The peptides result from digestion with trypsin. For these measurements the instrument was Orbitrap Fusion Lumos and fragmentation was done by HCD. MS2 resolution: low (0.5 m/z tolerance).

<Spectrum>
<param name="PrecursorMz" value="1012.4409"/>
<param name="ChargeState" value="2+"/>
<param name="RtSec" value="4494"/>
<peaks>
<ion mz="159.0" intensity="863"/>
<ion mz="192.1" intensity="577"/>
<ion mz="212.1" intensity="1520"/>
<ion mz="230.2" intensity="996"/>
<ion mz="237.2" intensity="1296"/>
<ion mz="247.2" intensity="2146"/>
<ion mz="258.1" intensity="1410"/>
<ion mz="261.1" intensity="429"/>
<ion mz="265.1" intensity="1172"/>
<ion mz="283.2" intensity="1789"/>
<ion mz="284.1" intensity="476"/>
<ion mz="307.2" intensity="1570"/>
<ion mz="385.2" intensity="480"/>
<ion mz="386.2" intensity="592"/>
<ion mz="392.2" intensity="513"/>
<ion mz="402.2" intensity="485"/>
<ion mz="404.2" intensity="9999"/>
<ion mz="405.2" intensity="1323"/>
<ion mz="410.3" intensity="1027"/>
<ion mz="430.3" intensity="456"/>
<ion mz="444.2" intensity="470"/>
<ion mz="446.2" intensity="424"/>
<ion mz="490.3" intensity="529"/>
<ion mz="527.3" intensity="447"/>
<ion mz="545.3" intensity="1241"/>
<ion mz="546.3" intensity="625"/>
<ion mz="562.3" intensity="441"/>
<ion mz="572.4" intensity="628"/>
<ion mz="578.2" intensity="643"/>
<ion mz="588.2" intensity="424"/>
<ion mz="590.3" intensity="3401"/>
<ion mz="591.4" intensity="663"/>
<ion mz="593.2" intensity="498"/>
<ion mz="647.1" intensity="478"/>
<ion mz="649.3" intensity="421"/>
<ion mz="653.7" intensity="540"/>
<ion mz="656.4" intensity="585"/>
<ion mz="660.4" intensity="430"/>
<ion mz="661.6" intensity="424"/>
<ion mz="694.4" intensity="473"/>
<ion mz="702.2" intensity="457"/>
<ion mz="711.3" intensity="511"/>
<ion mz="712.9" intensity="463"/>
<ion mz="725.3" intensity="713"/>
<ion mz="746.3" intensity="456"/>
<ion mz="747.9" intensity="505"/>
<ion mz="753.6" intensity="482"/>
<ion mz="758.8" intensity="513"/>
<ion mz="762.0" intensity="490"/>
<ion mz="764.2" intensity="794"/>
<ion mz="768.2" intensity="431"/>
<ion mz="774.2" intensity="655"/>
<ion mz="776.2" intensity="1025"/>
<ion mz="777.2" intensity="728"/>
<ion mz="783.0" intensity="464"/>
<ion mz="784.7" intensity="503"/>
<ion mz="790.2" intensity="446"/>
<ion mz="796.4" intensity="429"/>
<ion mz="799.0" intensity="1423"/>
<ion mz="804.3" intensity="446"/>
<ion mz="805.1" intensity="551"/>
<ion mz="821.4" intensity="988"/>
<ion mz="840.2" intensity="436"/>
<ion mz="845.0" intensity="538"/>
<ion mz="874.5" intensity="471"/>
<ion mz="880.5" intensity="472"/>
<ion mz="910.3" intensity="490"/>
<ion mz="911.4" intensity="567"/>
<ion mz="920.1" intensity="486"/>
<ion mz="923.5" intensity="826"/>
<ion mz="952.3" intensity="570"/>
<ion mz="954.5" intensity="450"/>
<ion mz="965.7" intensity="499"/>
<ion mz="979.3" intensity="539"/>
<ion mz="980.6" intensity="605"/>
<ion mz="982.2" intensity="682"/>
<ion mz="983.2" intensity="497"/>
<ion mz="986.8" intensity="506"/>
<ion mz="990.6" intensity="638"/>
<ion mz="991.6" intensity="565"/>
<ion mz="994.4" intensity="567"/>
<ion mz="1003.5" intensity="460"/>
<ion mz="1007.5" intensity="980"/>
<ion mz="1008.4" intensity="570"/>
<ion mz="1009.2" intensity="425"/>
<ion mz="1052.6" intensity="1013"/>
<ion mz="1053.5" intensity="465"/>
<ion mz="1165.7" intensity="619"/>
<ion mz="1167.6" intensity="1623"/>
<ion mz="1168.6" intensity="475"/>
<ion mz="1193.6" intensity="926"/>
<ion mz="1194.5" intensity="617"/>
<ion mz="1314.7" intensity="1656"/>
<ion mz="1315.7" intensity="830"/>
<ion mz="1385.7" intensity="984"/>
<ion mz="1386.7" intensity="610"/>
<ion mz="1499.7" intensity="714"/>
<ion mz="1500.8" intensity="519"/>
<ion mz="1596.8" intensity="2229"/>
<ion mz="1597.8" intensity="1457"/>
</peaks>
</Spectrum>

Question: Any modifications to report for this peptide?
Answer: Yes. The peptide carries the following: carbamidomethylation on C14.

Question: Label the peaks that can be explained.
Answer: y2+ 307.2 | y3+ 404.2 | y4+ 590.3 | y5+ 776.2 | y6+ 923.5 | y7+ 1052.6 | y8+ 1167.6 | y9+ 1314.7 | y10+ 1385.7 | y11+ 1499.7 | y12+ 1596.8 | y12++ 799.0 | y13++ 880.5 | b2+ 265.1 | y3-H2O+ 386.2 | y4-H2O+ 572.4 | b2-H2O+ 247.2 | b3-H2O+ 410.3 | b8-H2O+ 954.5 | a2+ 237.2 | precursor-H2O++ 1003.5 | Imm-W 159.0 | y3+ iso1 405.2 | y4+ iso1 591.4 | y7+ iso1 1053.5 | y8+ iso1 1168.6 | y9+ iso1 1315.7 | y10+ iso1 1386.7 | y11+ iso1 1500.8 | y12+ iso1 1597.8

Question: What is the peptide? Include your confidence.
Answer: YTYPNAFDEFWWPC(+57.02)K, probability 99%

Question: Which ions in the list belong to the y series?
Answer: y2, y3, y4, y5, y6, y7, y8, y9, y10, y11, y12 and y13.

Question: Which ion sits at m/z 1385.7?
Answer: The peak at m/z 1385.7 belongs to y10+, i.e. the last 10 residues (AFDEFWWPCK), charge 1+.

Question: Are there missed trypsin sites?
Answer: None.